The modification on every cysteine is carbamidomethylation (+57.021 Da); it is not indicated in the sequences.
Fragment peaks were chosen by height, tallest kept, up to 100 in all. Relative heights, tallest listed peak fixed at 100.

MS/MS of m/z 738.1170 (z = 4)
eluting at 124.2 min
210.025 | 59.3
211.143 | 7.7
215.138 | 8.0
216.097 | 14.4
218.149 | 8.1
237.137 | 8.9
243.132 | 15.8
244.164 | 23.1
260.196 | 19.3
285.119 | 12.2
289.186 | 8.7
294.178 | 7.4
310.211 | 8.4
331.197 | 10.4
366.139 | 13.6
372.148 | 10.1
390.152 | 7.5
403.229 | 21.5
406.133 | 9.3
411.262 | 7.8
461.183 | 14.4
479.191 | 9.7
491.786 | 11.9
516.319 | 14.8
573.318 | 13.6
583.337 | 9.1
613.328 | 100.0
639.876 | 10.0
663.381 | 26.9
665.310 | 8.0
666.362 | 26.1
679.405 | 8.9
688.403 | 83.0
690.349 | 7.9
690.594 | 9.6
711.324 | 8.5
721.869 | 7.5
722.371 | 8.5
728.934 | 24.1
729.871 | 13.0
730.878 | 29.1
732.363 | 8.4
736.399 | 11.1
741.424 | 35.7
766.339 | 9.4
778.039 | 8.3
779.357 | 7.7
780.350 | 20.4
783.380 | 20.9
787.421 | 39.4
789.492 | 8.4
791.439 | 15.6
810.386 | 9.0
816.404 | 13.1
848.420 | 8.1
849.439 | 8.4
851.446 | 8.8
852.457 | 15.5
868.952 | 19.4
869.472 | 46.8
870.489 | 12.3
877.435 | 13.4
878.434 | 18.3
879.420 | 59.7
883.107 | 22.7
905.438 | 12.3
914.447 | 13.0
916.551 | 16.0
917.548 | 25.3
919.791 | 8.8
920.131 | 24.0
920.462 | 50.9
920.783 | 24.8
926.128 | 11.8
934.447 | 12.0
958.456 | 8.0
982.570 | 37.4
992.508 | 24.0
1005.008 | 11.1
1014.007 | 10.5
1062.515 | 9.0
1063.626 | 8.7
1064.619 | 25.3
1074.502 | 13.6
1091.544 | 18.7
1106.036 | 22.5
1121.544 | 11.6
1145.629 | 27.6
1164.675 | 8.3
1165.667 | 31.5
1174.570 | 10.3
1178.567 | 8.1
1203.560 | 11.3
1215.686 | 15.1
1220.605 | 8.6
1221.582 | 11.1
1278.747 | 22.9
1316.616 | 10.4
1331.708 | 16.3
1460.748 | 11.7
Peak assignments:
244.164,y2
331.197,y3
613.328,y6
741.424,y7
982.570,y9
491.786,y9²⁺
1145.629,y10
573.318,y10²⁺
1331.708,y11
666.362,y11²⁺
1460.748,y12
730.878,y12²⁺
787.421,y13²⁺
868.952,y14²⁺
1005.008,y17²⁺
1062.515,y18²⁺
1106.036,y19²⁺
1174.570,y20²⁺
783.380,y20³⁺
816.404,y21³⁺
883.107,y23³⁺
852.457,y8-NH3
721.869,y12-H2O²⁺
722.371,y12-NH3²⁺
285.119,b3-H2O
372.148,b4-H2O
461.183,EWY-H2O internal
479.191,EWY internal
Proposed peptide: SSQSIVHSN(deam)GNTYLEWYLQKPGQSPK, high
Formula: C131H197N35O43 | Calculated mass: 2948.4305 Da | Share of listed intensity explained: 34% | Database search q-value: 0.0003 | Order not fixed by the main ion series: S1-Q3, S4-I5, G10-T12, L18-Q19, P21-Q23, P25-K26

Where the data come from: Species in the dataset: Homo sapiens and Mus musculus. Peptides were produced with trypsin as the protease. The instrument was Q Exactive.